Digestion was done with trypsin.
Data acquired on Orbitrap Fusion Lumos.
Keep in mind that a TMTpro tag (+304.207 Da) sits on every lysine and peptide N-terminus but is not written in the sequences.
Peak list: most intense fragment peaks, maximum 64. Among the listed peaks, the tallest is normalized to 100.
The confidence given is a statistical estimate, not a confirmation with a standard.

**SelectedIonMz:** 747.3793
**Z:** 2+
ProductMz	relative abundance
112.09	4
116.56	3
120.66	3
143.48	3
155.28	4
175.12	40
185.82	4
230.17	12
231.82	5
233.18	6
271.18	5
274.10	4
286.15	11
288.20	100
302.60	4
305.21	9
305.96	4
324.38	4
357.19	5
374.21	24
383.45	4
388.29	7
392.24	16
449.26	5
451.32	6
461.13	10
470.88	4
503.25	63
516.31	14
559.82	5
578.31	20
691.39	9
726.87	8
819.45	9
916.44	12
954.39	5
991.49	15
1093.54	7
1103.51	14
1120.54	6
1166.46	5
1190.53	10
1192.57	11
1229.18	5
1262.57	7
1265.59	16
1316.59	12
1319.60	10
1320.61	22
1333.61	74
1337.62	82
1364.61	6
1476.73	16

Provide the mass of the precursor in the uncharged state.
(m/z − 1.00728) × 2 = 1492.744 Da.

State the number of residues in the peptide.
It contains 11 residues.

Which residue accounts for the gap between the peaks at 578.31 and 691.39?
The peaks are 113.08 apart, matching leucine or isoleucine (L/I) with residue mass 113.08.

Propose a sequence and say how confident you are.
SGELQGDEAQR, secure, 99%

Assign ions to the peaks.
175.12 y(1) | 374.21 y(3) | 503.25 y(4) | 916.44 y(8) | 392.24 b(1) | 449.26 b(2) | 578.31 b(3) | 691.39 b(4) | 819.45 b(5) | 991.49 b(7) | 1120.54 b(8) | 286.15 y(2)-NH3 | 357.19 y(3)-NH3 | 1103.51 b(8)-NH3 | 112.09 R-NH3 immonium | 305.21 tag ion